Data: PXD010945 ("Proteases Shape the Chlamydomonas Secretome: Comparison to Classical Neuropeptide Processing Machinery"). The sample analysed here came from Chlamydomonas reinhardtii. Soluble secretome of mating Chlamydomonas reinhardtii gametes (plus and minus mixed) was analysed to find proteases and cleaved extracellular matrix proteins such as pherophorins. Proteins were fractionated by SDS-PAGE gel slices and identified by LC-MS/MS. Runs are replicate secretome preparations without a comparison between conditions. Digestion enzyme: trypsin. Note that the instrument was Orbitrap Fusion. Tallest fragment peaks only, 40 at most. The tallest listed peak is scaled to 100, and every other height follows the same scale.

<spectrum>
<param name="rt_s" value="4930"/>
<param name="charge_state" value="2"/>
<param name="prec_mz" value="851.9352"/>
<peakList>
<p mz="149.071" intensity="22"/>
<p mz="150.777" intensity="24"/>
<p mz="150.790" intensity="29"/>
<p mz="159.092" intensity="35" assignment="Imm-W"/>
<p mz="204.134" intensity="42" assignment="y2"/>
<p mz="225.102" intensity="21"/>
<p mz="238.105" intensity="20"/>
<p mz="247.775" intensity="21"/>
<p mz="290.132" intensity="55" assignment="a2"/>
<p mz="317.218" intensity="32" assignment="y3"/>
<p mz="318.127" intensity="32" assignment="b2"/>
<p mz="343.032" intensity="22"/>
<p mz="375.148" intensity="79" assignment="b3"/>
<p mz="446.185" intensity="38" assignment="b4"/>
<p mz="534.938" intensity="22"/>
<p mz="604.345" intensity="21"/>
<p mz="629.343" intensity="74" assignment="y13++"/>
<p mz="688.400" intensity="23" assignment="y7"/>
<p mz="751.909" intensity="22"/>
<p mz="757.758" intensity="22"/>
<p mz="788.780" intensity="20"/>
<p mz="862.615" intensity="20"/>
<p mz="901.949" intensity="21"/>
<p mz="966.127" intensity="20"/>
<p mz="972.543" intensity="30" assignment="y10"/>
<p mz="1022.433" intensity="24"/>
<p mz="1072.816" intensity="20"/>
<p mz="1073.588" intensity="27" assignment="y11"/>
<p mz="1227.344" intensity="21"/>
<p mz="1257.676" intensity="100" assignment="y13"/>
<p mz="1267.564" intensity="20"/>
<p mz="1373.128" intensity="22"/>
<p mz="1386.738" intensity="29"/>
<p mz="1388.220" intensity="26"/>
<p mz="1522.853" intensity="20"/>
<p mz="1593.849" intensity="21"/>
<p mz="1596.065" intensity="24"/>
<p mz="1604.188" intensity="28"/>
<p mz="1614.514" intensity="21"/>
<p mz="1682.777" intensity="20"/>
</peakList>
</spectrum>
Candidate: WMGAPSTGQVTGNVLGK, probability 0.99
Modifications: none
Elemental formula: C74H119N21O23S
Theoretical neutral mass: 1701.8508 Da
Mass error: +2.9 ppm
Intensity explained: 48%
Bonds covered: 8 of 16
Protein's organism: Chlamydomonas reinhardtii
Precursor neutral mass: 1701.856 Da